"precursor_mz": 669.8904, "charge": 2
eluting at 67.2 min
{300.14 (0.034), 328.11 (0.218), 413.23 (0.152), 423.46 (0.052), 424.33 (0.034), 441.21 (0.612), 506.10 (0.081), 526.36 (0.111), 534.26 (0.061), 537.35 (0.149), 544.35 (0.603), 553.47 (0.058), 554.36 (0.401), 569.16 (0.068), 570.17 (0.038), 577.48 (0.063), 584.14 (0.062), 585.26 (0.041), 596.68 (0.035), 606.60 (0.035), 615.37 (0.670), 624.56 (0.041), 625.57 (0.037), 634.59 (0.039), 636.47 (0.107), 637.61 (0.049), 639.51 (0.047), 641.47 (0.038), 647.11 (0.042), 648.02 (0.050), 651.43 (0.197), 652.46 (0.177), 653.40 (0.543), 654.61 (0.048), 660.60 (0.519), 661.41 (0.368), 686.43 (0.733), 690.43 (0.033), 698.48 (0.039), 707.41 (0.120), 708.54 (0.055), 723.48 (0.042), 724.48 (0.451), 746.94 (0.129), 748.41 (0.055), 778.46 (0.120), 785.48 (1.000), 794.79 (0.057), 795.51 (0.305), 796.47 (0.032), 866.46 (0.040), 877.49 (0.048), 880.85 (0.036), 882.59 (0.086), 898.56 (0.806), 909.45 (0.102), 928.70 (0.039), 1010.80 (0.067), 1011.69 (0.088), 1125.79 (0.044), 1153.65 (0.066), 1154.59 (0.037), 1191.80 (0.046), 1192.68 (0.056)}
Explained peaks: 300.14 is a3; 328.11 is b3; 413.23 is a4; 441.21 is b4; 526.36 is a5 or y5-H2O; 537.35 is b5-NH3; 544.35 is y5; 554.36 is b5; 615.37 is y6; 636.47 is b6-NH3; 637.61 is b6-NH3 iso1; 653.40 is b6; 660.60 is parent-H2O++; 686.43 is y7; 707.41 is b7-NH3; 708.54 is b7-NH3 iso1; 724.48 is b7; 778.46 is b8-NH3; 785.48 is y8; 795.51 is b8; 796.47 is b8 iso1; 898.56 is y9; 1011.69 is y10; 1125.79 is y11; 1192.68 is b12
Top hit: (+57.02)-VGNIIVAAPTQAK - likely, 70%
Measured neutral mass: 1337.766 Da

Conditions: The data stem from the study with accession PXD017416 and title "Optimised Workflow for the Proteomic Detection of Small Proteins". The sample was prepared from Bacillus subtilis subsp. subtilis str. 168. Experimental condition: strain: 168 trp+; material: cells; extract: trypsin digest; method: LTQ Orbitrap Elite, CID. The proteins had been digested by trypsin. Fragmentation was done with CID. Fragment masses are of low resolution, good to about 0.5 m/z.